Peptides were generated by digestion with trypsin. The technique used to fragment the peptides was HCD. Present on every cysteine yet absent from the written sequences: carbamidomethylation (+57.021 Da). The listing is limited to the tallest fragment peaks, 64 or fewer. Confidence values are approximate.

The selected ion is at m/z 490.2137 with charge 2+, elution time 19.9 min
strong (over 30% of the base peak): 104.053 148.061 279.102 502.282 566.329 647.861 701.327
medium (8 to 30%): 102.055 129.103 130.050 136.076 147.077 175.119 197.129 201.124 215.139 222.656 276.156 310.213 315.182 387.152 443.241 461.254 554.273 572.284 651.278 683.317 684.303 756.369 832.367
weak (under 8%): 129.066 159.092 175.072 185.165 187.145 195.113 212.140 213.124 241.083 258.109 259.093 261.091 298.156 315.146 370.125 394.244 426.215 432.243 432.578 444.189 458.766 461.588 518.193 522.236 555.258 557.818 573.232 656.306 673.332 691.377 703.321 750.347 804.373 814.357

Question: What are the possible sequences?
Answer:
- KWQEEME 98%

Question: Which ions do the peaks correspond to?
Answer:
y(1) +E	148.061
y(2) +M	279.102
b(2) +KW	315.182
b(3) +Q	443.241
b(4) +E	572.284
b(5) +E	701.327
b(6) +M	832.367
y(1)-H2O	130.050
y(2)-H2O	261.091
b(2)-NH3	298.156
b(3)-NH3	426.215
b(4)-H2O	554.273
b(4)-NH3	555.258
b(5)-H2O	683.317
b(5)-NH3	684.303
b(6)-H2O	814.357
a(5)	673.332
a(6)	804.373
internal EE-H2O	241.083
internal QE	258.109
internal EE	259.093
internal WQ	315.146
internal QEE	387.152
internal WQE	444.189
internal QEEM	518.193
internal WQEE	573.232
imm. E	102.055
imm. M	104.053
imm. W	159.092

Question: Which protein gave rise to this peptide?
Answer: Apolipoprotein A-I (APOA1, P02647), residues 131 to 137.